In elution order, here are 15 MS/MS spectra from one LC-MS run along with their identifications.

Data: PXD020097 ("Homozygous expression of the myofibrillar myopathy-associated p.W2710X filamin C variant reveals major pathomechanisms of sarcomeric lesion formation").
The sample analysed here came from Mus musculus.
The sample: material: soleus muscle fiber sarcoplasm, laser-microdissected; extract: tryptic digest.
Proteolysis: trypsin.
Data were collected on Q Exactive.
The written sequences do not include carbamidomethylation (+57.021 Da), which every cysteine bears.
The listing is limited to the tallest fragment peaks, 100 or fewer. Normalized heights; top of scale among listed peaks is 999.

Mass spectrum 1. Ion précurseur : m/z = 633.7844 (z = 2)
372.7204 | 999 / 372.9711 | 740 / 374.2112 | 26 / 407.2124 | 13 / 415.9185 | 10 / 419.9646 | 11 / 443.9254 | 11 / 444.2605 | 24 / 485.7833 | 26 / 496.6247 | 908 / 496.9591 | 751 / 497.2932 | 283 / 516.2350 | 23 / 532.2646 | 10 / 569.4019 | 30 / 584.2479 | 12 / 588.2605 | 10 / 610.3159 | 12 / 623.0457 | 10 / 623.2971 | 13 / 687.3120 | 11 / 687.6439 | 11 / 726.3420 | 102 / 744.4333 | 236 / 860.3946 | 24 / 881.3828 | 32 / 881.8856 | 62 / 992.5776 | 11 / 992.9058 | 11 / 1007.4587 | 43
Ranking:
1) VCFSCELSHK (good, 90%)
Intensity explained: 2% | Bond coverage: 3 of 9 | Organism: Mus musculus
Peak annotations:
- 584.25: y9^2
- 860.39: y7
- 1007.46: y8

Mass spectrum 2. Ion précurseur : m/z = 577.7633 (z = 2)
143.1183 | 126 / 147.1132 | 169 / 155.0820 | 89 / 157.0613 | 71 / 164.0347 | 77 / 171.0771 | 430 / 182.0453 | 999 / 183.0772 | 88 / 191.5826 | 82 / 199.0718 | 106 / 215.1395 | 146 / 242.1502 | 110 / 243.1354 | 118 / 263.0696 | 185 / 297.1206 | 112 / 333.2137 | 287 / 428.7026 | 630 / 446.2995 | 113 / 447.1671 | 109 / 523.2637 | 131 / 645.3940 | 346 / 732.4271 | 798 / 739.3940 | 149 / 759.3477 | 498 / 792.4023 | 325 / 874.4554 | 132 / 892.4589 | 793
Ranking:
1) DM[+15.9949]CSAQLSVK (firm, 99%)
Intensity explained: 42% | Bond coverage: 6 of 9 | Organism: Mus musculus
Peak annotations:
- 147.11: y1
- 199.07: b2-CH4SO
- 263.07: b2
- 333.21: y3
- 446.30: y4
- 447.17: internal-CSAQ
- 645.39: y6
- 732.43: y7
- 874.46: y8-H2O
- 892.46: y8

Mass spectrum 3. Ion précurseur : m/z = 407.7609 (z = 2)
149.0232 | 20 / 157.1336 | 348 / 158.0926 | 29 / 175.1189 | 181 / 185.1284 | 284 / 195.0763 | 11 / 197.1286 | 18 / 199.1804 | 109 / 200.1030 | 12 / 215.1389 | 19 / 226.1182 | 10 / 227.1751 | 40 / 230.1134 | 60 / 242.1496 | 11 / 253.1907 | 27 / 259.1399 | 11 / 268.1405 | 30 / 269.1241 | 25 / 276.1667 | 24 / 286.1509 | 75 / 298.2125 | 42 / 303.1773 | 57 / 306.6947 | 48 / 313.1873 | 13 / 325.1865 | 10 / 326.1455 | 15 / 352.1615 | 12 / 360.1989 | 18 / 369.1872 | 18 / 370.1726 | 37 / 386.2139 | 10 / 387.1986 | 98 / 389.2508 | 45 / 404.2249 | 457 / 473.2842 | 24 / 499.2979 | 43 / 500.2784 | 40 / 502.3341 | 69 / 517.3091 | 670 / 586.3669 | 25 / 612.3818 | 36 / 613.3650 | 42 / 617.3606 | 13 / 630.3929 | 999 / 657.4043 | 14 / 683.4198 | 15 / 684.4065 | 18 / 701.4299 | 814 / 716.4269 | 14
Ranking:
1) IAIITQR (firm, 99%)
Intensity explained: 90% | Bond coverage: 6 of 6 | Organism: Mus musculus
Peak annotations:
- 157.13: a2
- 158.09: y1-NH3
- 175.12: y1
- 185.13: b2
- 197.13: internal-IT-H2O
- 199.18: internal-II-CO
- 215.14: internal-IT
- 227.18: internal-II
- 230.11: internal-TQ
- 286.15: y2-NH3
- 298.21: b3
- 303.18: y2
- 306.69: y5-H2O^2
- 386.21: y3-H2O
- 387.20: y3-NH3
- 404.22: y3
- 499.30: y4-H2O
- 500.28: y4-NH3
- 517.31: y4
- 612.38: y5-H2O
- 613.37: y5-NH3
- 630.39: y5
- 683.42: y6-H2O
- 684.41: y6-NH3
- 701.43: y6

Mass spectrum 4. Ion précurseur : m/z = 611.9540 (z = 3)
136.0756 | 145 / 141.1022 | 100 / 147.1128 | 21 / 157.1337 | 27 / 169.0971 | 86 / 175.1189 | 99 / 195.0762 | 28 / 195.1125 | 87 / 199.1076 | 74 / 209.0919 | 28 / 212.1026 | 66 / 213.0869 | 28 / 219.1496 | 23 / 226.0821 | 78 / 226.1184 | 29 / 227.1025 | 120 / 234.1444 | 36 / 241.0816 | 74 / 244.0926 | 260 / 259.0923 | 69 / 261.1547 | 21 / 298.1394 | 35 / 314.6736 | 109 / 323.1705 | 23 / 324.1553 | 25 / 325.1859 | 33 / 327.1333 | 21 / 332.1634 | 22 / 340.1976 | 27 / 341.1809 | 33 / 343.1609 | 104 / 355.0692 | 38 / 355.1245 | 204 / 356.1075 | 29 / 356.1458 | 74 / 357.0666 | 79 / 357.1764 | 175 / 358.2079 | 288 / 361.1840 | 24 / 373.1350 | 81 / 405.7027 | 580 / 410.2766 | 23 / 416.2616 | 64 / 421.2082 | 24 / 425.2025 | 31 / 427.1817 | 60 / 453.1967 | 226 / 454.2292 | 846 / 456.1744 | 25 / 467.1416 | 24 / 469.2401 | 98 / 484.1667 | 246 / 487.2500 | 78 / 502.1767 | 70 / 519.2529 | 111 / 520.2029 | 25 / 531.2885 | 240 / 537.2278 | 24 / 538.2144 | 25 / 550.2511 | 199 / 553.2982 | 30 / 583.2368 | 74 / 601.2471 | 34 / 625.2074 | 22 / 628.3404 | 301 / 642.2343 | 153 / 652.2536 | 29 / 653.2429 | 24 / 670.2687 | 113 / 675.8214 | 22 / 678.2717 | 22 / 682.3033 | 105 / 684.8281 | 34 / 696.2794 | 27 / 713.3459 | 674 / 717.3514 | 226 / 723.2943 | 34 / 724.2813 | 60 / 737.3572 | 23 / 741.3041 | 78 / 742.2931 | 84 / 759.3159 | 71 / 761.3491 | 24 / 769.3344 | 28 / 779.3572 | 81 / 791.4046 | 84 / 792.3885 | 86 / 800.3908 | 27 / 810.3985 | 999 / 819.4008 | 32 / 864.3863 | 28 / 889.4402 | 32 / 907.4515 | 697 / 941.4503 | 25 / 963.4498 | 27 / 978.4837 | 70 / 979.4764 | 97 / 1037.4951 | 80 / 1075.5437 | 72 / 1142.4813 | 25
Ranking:
1) EENEVSAPAPPPEEPNK (firm, 99%)
Intensity explained: 71% | Bond coverage: 13 of 16 | Organism: Mus musculus
Peak annotations:
- 141.10: internal-AP-CO
- 147.11: y1
- 169.10: internal-AP
- 195.11: internal-PP
- 199.11: internal-PE-CO
- 209.09: internal-PE-H2O
- 212.10: internal-PN
- 226.08: internal-EN-H2O
- 227.10: internal-PE
- 241.08: b2-H2O
- 244.09: internal-EN
- 259.09: b2
- 261.15: y2
- 324.16: internal-PPE
- 340.20: y3-H2O
- 341.18: y3-NH3
- 343.16: internal-NEV
- 355.12: b3-H2O
- 356.11: b3-NH3
- 356.15: internal-PEE
- 357.18: y6^2
- 358.21: y3
- 373.14: b3
- 405.70: y7^2
- 421.21: internal-PPPE
- 453.20: internal-PPEE
- 454.23: y8^2
- 469.24: y4-H2O
- 484.17: b4-H2O
- 487.25: y4
- 502.18: b4
- 550.25: internal-PPPEE
- 583.24: b5-H2O
- 601.25: b5
- 670.27: b6-H2O
- 713.35: y6
- 741.30: b7-H2O
- 742.29: b7-NH3
- 759.32: b7
- 792.39: y7-H2O
- 810.40: y7
- 889.44: y8-H2O
- 907.45: y8
- 978.48: y9
- 1075.54: y10

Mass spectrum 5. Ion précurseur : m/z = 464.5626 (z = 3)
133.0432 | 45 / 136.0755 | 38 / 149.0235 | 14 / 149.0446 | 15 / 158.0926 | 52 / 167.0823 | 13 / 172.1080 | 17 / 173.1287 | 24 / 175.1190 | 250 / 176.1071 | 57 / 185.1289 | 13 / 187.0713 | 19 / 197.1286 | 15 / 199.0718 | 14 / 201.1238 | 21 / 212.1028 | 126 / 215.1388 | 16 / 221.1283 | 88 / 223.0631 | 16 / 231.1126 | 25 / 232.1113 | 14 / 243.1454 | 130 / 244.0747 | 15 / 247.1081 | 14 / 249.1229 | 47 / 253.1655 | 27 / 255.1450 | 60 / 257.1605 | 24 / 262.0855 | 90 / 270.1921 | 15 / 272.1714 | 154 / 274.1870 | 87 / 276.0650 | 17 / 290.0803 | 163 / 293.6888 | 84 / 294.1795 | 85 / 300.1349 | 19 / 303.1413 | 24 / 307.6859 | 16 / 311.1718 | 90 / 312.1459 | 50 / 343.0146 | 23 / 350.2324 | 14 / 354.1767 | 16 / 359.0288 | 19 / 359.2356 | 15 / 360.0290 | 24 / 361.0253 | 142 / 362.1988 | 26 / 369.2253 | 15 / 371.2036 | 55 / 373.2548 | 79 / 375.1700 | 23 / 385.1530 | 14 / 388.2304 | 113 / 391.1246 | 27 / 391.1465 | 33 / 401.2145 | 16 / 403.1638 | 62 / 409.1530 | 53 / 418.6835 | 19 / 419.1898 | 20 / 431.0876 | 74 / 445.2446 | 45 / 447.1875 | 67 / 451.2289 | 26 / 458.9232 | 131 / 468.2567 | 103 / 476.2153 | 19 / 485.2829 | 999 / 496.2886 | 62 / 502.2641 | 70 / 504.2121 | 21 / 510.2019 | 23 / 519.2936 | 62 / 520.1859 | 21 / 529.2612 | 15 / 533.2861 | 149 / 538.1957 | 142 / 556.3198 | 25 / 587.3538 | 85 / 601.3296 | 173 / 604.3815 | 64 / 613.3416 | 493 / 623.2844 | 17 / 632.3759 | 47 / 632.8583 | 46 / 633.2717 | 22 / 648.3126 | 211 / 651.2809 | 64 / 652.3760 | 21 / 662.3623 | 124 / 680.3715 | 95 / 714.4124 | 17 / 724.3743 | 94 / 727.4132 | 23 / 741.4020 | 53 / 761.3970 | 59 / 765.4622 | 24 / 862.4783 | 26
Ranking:
1) FTCEIQGAPNVR (firm, 99%)
Intensity explained: 54% | Bond coverage: 10 of 11 | Organism: Mus musculus
Peak annotations:
- 133.04: imm. C(cam)
- 158.09: y1-NH3
- 175.12: y1
- 212.10: internal-PN
- 221.13: a2
- 231.11: b2-H2O
- 243.15: y4^2
- 244.07: internal-TC-H2O
- 249.12: b2
- 257.16: y2-NH3
- 262.09: internal-TC
- 274.19: y2
- 290.08: internal-CE
- 311.17: internal-PNV
- 354.18: internal-QGAP
- 371.20: y7^2
- 385.15: internal-CEI-H2O
- 388.23: y3
- 391.15: b3-H2O
- 403.16: internal-CEI
- 409.15: b3
- 468.26: y4-NH3
- 485.28: y4
- 504.21: internal-TCEI
- 510.20: a4
- 520.19: b4-H2O
- 538.20: b4
- 556.32: y5
- 613.34: y6
- 623.28: a5
- 633.27: b5-H2O
- 651.28: b5
- 724.37: y7-NH3
- 741.40: y7

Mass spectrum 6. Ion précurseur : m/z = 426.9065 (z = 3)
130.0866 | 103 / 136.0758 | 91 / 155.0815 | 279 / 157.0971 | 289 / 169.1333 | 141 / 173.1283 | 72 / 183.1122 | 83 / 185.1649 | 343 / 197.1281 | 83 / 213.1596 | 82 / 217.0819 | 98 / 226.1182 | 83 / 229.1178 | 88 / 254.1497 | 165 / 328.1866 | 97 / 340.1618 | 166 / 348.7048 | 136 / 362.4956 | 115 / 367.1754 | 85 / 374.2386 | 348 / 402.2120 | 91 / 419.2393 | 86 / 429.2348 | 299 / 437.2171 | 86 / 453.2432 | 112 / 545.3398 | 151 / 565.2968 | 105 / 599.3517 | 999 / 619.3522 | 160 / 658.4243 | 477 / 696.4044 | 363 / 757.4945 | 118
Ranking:
1) VLDTPGPPQNLK (firm, 99%)
Intensity explained: 63% | Bond coverage: 6 of 11 | Organism: Mus musculus
Peak annotations:
- 130.09: y1-NH3
- 155.08: internal-PG
- 185.16: a2
- 213.16: b2
- 217.08: internal-DT
- 226.12: internal-PQ
- 229.12: internal-LD
- 328.19: b3
- 340.16: internal-PQN
- 348.70: y6^2
- 374.24: y3
- 429.23: b4
- 437.22: internal-PPQN
- 453.24: internal-PQNL
- 565.30: b6-H2O
- 599.35: y5
- 696.40: y6

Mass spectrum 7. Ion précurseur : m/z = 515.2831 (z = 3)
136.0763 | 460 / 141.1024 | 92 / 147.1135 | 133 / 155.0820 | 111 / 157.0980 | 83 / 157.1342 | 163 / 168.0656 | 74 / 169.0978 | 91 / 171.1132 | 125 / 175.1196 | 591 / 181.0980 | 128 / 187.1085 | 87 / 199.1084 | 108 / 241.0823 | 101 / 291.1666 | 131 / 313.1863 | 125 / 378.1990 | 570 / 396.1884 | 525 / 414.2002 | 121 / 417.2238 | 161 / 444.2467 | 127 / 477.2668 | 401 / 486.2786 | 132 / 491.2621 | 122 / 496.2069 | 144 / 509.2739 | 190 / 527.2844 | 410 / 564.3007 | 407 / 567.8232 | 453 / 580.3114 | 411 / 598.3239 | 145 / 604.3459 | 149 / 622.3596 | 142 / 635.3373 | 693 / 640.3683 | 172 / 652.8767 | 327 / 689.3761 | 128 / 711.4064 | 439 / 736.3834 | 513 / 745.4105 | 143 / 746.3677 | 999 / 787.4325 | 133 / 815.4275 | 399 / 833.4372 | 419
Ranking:
1) IPGTGTLAPTASVSGSK (firm, 99%)
Intensity explained: 51% | Bond coverage: 10 of 16 | Organism: Mus musculus
Peak annotations:
- 141.10: internal-AP-CO
- 147.11: y1
- 155.08: internal-PG
- 169.10: internal-AP
- 171.11: internal-PT-CO
- 181.10: internal-PT-H2O
- 187.11: internal-SV
- 199.11: internal-PT
- 291.17: y3
- 378.20: y4
- 414.20: internal-PGTGT
- 417.22: y9^2
- 477.27: y5
- 527.28: b6
- 564.30: y6
- 622.36: b7-H2O
- 635.34: y7
- 640.37: b7
- 711.41: b8
- 736.38: y8
- 815.43: y9-H2O
- 833.44: y9

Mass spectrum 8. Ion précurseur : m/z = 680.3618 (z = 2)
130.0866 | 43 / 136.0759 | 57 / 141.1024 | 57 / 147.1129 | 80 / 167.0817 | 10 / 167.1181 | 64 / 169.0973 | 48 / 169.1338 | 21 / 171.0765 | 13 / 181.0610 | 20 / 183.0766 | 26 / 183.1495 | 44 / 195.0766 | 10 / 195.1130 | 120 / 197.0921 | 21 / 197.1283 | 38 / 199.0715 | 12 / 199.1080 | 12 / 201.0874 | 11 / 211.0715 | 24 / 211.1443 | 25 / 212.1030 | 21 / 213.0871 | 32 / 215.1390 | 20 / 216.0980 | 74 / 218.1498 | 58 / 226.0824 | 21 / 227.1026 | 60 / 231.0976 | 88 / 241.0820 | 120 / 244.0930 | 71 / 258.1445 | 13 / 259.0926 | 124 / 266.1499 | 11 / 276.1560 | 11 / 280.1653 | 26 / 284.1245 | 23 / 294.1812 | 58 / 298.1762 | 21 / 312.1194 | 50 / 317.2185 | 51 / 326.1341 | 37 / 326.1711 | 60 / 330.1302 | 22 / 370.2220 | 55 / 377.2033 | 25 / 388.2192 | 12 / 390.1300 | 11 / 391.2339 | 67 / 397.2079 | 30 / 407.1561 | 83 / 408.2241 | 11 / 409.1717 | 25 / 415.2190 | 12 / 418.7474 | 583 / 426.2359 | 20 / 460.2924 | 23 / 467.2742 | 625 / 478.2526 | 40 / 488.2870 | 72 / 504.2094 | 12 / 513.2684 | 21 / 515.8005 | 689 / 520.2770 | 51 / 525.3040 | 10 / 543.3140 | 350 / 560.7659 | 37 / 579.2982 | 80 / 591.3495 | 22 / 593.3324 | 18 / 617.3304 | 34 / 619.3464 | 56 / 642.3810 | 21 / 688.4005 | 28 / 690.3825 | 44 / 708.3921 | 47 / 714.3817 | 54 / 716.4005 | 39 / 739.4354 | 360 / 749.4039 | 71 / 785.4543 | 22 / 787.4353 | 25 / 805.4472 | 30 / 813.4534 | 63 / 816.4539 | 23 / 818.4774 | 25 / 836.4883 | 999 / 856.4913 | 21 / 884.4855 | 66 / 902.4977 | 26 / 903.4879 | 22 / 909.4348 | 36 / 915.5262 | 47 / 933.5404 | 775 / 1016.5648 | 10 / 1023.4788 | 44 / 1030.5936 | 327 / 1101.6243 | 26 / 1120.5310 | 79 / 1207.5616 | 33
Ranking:
1) EEAPPPPVPEVAK (firm, 99%)
Intensity explained: 78% | Bond coverage: 10 of 12 | Organism: Mus musculus
Peak annotations:
- 130.09: y1-NH3
- 141.10: internal-AP-CO
- 147.11: y1
- 167.12: internal-PP-CO
- 169.10: internal-AP
- 169.13: internal-PV-CO
- 183.08: internal-EA-H2O
- 195.11: internal-PP
- 197.13: internal-PV
- 199.11: internal-PE-CO
- 201.09: internal-EA
- 218.15: y2
- 227.10: internal-PE
- 231.10: a2
- 241.08: b2-H2O
- 259.09: b2
- 266.15: internal-APP
- 294.18: internal-PPV
- 312.12: b3-H2O
- 317.22: y3
- 326.17: internal-VPE
- 330.13: b3
- 370.22: y7^2
- 391.23: internal-PPPV
- 397.21: internal-PEVA
- 409.17: b4-H2O
- 418.75: y8^2
- 467.27: y9^2
- 488.29: internal-PPPPV
- 515.80: y10^2
- 520.28: internal-PPVPE
- 525.30: y5-H2O
- 543.31: y5
- 593.33: internal-PVPEVA
- 617.33: internal-PPPVPE
- 619.35: internal-PPVPEV
- 642.38: y6
- 739.44: y7
- 818.48: y8-H2O
- 836.49: y8
- 915.53: y9-H2O
- 933.54: y9
- 1030.59: y10
- 1101.62: y11
Probably mixed in: NEYPLSQSPNCGITTTEK, charge 3, m/z 680.32; its peaks: b2 244.09, y2 276.16, y3 377.20, b3 407.16, y4 478.25, b4 504.21, y5 579.30, y7 749.40, y8 909.43, y9 1023.48, y10 1120.53, y11 1207.56

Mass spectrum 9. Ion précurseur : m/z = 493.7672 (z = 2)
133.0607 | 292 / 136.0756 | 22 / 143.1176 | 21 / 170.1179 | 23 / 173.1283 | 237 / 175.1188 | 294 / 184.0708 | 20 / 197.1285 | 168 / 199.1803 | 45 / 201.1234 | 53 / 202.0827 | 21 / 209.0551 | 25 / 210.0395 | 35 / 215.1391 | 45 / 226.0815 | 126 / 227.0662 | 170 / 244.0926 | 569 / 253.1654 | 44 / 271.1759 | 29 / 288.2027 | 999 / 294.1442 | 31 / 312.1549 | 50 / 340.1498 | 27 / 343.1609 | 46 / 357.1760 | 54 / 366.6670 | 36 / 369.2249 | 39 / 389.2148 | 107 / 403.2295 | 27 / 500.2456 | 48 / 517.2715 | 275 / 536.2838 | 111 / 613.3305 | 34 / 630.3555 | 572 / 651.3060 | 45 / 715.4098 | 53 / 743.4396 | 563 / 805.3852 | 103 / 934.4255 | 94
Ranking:
1) DQLLNDIR (firm, 99%)
Intensity explained: 69% | Bond coverage: 6 of 7 | Organism: Mus musculus
Peak annotations:
- 175.12: y1
- 226.08: b2-H2O
- 227.07: b2-NH3
- 244.09: b2
- 271.18: y2-NH3
- 288.20: y2
- 340.15: b3-NH3
- 343.16: internal-LND
- 357.18: b3
- 403.23: y3
- 500.25: y4-NH3
- 517.27: y4
- 613.33: y5-NH3
- 630.36: y5
- 743.44: y6

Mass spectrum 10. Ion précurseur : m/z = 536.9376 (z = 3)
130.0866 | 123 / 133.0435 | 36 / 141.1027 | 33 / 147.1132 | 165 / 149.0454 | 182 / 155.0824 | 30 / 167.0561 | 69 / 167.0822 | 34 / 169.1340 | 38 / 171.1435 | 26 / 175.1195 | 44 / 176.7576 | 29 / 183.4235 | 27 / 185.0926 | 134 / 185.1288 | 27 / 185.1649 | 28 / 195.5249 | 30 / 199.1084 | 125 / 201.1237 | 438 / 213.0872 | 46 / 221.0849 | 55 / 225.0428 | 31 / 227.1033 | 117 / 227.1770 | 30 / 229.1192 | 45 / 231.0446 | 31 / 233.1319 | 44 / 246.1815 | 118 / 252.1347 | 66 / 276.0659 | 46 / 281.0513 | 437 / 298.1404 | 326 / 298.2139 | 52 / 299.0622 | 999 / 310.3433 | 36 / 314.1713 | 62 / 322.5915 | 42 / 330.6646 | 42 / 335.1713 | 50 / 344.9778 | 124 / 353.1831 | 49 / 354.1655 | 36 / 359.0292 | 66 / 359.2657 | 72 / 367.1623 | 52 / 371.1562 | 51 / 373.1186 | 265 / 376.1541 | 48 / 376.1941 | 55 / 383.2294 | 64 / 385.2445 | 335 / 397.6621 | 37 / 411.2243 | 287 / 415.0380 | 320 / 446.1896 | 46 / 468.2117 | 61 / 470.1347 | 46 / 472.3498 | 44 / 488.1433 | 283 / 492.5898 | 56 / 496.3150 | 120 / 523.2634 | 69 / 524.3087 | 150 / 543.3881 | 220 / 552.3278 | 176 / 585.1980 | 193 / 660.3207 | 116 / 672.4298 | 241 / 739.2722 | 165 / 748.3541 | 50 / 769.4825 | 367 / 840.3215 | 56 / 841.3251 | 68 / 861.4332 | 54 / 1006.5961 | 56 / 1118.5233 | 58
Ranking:
1) DPCDPPGTPEAIIVK (firm, 99%)
Intensity explained: 47% | Bond coverage: 12 of 14 | Organism: Mus musculus
Peak annotations:
- 130.09: y1-NH3
- 133.04: imm. C(cam)
- 147.11: y1
- 185.09: a2
- 213.09: b2
- 246.18: y2
- 252.13: internal-PPG
- 298.14: internal-PEA
- 298.21: internal-AII
- 314.17: internal-EAI
- 353.18: internal-PPGT
- 359.27: y3
- 367.16: internal-DPPG
- 373.12: b3
- 385.24: y7^2
- 411.22: internal-PEAI
- 470.13: b4-H2O
- 472.35: y4
- 488.14: b4
- 524.31: internal-PEAII
- 543.39: y5
- 552.33: y11-H2O^2
- 585.20: b5
- 672.43: y6
- 739.27: b7
- 769.48: y7
- 840.32: b8
- 1006.60: y10-H2O

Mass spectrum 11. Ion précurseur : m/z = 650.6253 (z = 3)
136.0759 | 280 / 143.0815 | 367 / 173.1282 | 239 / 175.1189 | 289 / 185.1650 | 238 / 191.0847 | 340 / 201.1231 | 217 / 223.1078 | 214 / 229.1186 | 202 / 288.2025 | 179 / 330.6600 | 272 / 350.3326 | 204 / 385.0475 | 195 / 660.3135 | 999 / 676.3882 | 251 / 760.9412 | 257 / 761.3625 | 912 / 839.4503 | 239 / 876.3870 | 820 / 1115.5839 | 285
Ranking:
1) SMSYYETVLDTPEMQR (good, 90%)
Intensity explained: 65% | Bond coverage: 4 of 15
Peak annotations:
- 136.08: imm. Y
- 173.13: internal-TV-CO
- 175.12: y1
- 191.08: a2
- 201.12: internal-TV
- 229.12: internal-LD
- 330.66: y5^2
- 660.31: y5
- 761.36: y6
- 876.39: y7

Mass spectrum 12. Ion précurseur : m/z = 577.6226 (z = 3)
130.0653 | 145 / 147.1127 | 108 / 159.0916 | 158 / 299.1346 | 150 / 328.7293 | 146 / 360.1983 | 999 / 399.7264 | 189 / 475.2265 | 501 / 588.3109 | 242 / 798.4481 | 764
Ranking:
1) GSATLMWDAPLLDGGAR (good, 90%)
Intensity explained: 88% | Bond coverage: 4 of 16 | Organism: Mus musculus
Peak annotations:
- 159.09: imm. W
- 299.13: b4-H2O
- 360.20: y4
- 399.73: y8^2
- 475.23: y5
- 588.31: y6
- 798.45: y8

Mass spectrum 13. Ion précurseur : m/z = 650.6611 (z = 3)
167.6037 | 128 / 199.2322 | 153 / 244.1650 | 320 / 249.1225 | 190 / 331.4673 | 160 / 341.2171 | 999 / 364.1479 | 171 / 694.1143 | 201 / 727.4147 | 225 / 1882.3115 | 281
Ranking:
1) FESISADQMTLSWLPPK (good, 90%)
Intensity explained: 67% | Bond coverage: 4 of 16 | Organism: Mus musculus
Peak annotations:
- 244.17: y2
- 249.12: a2
- 341.22: y3
- 364.15: b3
- 727.41: y6

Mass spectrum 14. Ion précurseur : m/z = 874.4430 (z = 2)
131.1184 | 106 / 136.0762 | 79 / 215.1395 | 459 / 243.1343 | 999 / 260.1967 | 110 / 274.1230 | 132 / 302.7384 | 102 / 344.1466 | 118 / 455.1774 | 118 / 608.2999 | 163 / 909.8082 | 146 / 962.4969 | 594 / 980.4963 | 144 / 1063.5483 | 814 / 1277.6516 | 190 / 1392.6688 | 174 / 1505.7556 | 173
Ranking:
1) LELDDVTSNMEQIIK (good, 90%)
Intensity explained: 79% | Bond coverage: 6 of 14
Peak annotations:
- 215.14: a2
- 243.13: b2
- 260.20: y2
- 344.15: internal-LDD
- 962.50: y8
- 1063.55: y9
- 1277.65: y11
- 1392.67: y12
- 1505.76: y13

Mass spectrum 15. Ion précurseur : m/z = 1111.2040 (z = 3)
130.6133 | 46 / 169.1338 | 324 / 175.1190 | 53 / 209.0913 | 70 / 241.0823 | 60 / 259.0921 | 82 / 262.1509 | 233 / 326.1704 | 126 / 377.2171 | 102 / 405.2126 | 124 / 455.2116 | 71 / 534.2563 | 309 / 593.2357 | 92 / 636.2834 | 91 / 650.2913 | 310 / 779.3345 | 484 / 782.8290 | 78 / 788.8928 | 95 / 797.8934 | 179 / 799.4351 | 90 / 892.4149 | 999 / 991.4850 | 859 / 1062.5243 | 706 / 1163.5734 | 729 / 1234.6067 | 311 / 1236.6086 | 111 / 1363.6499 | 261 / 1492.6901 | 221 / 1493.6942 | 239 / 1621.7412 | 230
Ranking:
1) EPPVEFTKPLEDQTVEEEATAVLECEVSR (good, 90%)
Intensity explained: 86% | Bond coverage: 12 of 28 | Organism: Mus musculus
Peak annotations:
- 175.12: y1
- 209.09: b2-H2O
- 241.08: internal-EE-H2O
- 259.09: internal-EE
- 262.15: y2
- 326.17: internal-PVE
- 377.22: internal-FTK
- 405.21: b4-H2O
- 455.21: internal-PLED
- 534.26: b5-H2O
- 650.29: y5
- 779.33: y6
- 892.41: y7
- 991.49: y8
- 1062.52: y9
- 1163.57: y10
- 1234.61: y11
- 1363.65: y12
- 1492.69: y13
- 1493.69: y13 M+1
- 1621.74: y14